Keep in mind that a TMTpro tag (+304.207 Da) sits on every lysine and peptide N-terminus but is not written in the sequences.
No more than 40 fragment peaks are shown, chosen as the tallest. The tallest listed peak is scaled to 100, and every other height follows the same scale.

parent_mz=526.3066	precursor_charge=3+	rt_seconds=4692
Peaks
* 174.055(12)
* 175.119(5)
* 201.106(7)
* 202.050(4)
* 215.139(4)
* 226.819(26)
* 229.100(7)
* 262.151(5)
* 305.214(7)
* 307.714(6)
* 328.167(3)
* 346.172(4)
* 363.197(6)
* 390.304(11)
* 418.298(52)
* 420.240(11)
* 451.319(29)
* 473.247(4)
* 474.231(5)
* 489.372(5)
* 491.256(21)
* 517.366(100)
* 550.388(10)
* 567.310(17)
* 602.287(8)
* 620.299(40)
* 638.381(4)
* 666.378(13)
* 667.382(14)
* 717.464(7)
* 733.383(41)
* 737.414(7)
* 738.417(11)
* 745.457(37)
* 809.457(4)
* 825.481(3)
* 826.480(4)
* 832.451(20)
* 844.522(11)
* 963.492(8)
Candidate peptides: {"LVPMVIEQTSR": "very high"}
Modified residues: only the fixed ones
Theoretical neutral mass: 1575.8979 Da
Explained intensity: 70%
Bonds covered: 10 of 10
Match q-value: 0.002
Observed mass: 1575.898 Da
Specificity: one end was not made by the enzyme
Fragment ions:
  175.119 y1
  201.106 internal PM-CO
  229.100 internal PM
  262.151 y2
  305.214 intact tag
  328.167 internal VPM
  346.172 y3-NH3
  363.197 y3
  390.304 a1
  418.298 b1
  473.247 y4-H2O
  474.231 y4-NH3
  489.372 a2
  491.256 y4
  517.366 b2
  602.287 y5-H2O
  620.299 y5
  717.464 a4
  733.383 y6
  745.457 b4
  832.451 y7
  844.522 b5
  963.492 y8

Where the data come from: The proteins underwent trypsin digestion. Instrument = Orbitrap Fusion Lumos.